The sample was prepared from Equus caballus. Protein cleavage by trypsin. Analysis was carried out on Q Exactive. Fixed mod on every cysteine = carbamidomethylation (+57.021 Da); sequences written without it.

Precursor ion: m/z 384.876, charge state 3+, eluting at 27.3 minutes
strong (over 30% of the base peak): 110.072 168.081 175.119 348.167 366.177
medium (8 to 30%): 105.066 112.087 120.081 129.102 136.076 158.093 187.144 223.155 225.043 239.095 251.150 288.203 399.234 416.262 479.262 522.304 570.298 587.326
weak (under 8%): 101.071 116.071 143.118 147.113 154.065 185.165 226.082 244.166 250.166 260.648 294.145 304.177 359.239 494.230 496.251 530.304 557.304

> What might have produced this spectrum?
HLDLSGNQLR
Match confidence: 0.99

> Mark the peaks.
101.071	imm Q
110.072	imm H
112.087	imm R-NH3
158.093	y(1)-NH3
175.119	y(1)
223.155	a(2)
251.150	b(2)
288.203	y(2)
348.167	b(3)-H2O
366.177	b(3)
399.234	y(3)-NH3
416.262	y(3)
479.262	b(4)
530.304	y(4)
570.298	y(5)-NH3
587.326	y(5)